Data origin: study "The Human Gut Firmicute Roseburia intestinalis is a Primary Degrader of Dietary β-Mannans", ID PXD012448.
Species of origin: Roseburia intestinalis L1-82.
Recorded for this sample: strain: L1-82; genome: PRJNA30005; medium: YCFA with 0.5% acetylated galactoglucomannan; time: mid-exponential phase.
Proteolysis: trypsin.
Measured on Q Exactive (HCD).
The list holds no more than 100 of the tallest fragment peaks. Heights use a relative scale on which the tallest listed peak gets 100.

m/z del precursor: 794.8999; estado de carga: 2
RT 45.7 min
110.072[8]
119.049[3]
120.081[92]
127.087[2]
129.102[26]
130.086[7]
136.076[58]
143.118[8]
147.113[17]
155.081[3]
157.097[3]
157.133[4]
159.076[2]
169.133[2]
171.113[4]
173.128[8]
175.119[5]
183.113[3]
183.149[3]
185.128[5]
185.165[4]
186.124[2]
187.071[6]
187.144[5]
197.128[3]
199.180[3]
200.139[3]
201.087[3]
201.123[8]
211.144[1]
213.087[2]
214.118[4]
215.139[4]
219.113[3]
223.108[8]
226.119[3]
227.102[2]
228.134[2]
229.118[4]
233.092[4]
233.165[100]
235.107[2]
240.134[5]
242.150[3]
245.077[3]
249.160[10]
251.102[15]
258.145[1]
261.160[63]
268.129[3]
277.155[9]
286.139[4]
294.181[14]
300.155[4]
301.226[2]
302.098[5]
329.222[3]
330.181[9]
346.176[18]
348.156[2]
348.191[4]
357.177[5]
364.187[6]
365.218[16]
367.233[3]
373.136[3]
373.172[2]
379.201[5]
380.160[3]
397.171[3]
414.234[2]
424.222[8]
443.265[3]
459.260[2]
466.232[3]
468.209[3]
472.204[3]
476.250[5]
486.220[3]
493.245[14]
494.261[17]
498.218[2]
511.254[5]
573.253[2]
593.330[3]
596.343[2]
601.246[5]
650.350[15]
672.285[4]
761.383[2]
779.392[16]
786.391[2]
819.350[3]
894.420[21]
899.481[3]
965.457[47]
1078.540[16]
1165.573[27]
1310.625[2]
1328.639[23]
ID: FLYSIADEGVEAFK, 0.99
Elemental formula: C75H109N15O23; Theoretical neutral mass: 1587.7821 Da; Mass error: +2.0 ppm; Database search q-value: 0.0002; Source protein: 6-phosphogluconolactonase (pgl_2, C7GD36); Taxon: Roseburia intestinalis; Measured neutral mass: 1587.785 Da; Order not fixed by the main ion series: F1-L2
Labelled peaks:
147.11 y1
294.18 y2
365.22 y3
494.26 y4
593.33 y5
650.35 y6
779.39 y7
894.42 y8
965.46 y9
1078.54 y10
1165.57 y11
1328.64 y12
261.16 b2
424.22 b3
511.25 b4
129.10 y1-H2O
130.09 y1-NH3
277.16 y2-NH3
348.19 y3-NH3
476.25 y4-H2O
761.38 y7-H2O
1310.63 y12-H2O
493.25 b4-H2O
233.17 a2
786.39 parent-NH3++
157.10 internal GV
157.13 internal IA-CO
159.08 internal AD-CO
173.13 internal SI-CO
183.11 internal SI-H2O
185.13 internal IA
187.07 internal AD
201.09 internal EA
201.12 internal SI
219.11 internal AF
223.11 internal YS-CO
229.12 internal VE
233.09 internal YS-H2O
245.08 internal DE
251.10 internal YS
268.13 internal EGV-H2O
286.14 internal EGV
300.16 internal IAD
302.10 internal DEG
346.18 internal LYS-H2O
348.16 internal EAF
357.18 internal GVEA
364.19 internal LYS
373.14 internal ADEG
120.08 imm(F)
136.08 imm(Y)